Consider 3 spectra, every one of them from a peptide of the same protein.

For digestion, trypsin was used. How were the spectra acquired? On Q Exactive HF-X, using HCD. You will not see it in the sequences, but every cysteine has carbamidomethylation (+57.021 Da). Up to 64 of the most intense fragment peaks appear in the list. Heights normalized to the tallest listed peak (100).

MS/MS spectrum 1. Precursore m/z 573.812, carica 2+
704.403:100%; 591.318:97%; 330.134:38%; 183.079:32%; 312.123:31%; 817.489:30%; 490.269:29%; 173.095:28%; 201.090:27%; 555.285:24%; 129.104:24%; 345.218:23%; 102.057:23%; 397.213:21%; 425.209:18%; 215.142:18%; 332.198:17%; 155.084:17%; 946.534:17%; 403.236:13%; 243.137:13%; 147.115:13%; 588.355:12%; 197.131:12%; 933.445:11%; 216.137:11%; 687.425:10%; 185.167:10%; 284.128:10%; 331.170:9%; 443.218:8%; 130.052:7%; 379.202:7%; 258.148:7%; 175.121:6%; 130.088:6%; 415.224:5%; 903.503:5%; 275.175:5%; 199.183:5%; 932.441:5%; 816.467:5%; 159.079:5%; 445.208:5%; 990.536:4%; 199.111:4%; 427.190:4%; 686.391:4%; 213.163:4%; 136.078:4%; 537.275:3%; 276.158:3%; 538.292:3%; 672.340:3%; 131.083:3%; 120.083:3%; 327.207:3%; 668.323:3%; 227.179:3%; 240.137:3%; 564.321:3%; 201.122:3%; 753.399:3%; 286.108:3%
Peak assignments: 147.115 = y1 +K | 275.175 = y2 +Q | 332.198 = y3 +G | 403.236 = y4 +A | 490.269 = y5 +S | 591.318 = y6 +T | 704.403 = y7 +I | 817.489 = y8 +I | 946.534 = y9 +E | 201.090 = b2 +EA | 330.134 = b3 +E | 443.218 = b4 +I | 129.104 = y1-H2O | 130.088 = y1-NH3 | 258.148 = y2-NH3 | 686.391 = y7-H2O | 183.079 = b2-H2O | 312.123 = b3-H2O | 425.209 = b4-H2O | 538.292 = b5-H2O | 102.057 = a1 | 173.095 = a2 | 415.224 = a4 | 131.083 = int. SA-CO | 159.079 = int. SA | 197.131 = int. IT-H2O | 199.183 = int. II-CO | 215.142 = int. IT | 227.179 = int. II | 243.137 = int. EI
Assignment: EAEIITSAGQK
ID confidence: 99%

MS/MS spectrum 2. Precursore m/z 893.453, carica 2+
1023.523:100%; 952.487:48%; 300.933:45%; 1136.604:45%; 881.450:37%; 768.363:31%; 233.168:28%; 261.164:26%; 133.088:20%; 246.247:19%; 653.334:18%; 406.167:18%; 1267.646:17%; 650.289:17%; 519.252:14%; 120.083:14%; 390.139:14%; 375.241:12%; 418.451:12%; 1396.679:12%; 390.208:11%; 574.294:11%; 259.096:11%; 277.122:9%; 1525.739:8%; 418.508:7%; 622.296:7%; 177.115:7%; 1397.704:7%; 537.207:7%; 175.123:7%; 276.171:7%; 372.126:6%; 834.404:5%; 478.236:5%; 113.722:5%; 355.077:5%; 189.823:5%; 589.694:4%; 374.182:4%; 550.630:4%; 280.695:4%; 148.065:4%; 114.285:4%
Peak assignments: 175.123 = y1 +R | 276.171 = y2 +T | 375.241 = y3 +V | 653.334 = y5 +YD | 768.363 = y6 +D | 881.450 = y7 +I | 952.487 = y8 +A | 1023.523 = y9 +A | 1136.604 = y10 +I | 1267.646 = y11 +M | 1525.739 = y13 +EE | 261.164 = b2 +LF | 390.208 = b3 +E | 519.252 = b4 +E | 650.289 = b5 +M | 233.168 = a2 | 622.296 = a5 | 259.096 = int. EE | 277.122 = int. FE | 372.126 = int. EEM-H2O | 374.182 = int. EMI | 390.139 = int. EEM | 406.167 = int. FEE | 537.207 = int. FEEM | 120.083 = immonium F
Assignment: LFEEMIAAIDYDVTR
ID confidence: 99%

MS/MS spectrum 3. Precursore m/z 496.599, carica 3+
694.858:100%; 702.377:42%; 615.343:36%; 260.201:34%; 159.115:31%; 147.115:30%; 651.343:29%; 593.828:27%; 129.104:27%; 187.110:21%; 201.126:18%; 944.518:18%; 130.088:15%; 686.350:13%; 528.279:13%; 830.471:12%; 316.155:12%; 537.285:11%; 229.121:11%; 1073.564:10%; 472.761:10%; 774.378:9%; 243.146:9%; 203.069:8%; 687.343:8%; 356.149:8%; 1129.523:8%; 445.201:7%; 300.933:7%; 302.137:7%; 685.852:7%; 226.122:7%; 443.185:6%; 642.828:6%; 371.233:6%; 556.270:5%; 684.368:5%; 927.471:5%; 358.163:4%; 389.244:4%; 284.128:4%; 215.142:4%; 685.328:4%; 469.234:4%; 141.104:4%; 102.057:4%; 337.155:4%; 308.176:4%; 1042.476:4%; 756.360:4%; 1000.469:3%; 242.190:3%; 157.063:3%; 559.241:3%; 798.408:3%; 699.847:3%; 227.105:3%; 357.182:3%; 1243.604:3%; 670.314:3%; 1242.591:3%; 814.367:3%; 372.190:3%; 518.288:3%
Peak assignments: 147.115 = y1 +K | 260.201 = y2 +I | 389.244 = y3 +E | 518.288 = y4 +E | 615.343 = y5 +P | 308.176 = y5²⁺ | 702.377 = y6 +S | 830.471 = y7 +K | 944.518 = y8 +N | 472.761 = y8²⁺ | 1073.564 = y9 +E | 537.285 = y9²⁺ | 593.828 = y10²⁺ +L | 651.343 = y11²⁺ +D | 694.858 = y12²⁺ +S | 187.110 = b2 +VS | 302.137 = b3 +D | 129.104 = y1-H2O | 130.088 = y1-NH3 | 242.190 = y2-H2O | 371.233 = y3-H2O | 684.368 = y6-H2O | 528.279 = y9-H2O²⁺ | 642.828 = y11-NH3²⁺ | 685.852 = y12-H2O²⁺ | 686.350 = y12-NH3²⁺ | 284.128 = b3-H2O | 159.115 = a2 | 201.126 = int. DL-CO | 203.069 = int. SD | 227.105 = int. PE | 229.121 = int. DL | 243.146 = int. NK | 316.155 = int. SDL | 356.149 = int. PEE | 357.182 = int. LEN | 358.163 = int. DLE | 372.190 = int. ENK | 443.185 = int. SPEE | 445.201 = int. SDLE | 469.234 = int. PEEI | 102.057 = immonium E
Assignment: VSDLENKSPEEIK
ID confidence: 99%

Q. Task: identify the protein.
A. Protein translocase subunit SecA (secA, A0A2R7ZY25, Carnobacterium divergens).

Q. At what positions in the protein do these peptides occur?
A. EAEIITSAGQK (467-477), VSDLENKSPEEIK (673-685), LFEEMIAAIDYDVTR (760-774).

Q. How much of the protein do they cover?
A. The sequence coverage is 39 of 842 residues, equal to 5%.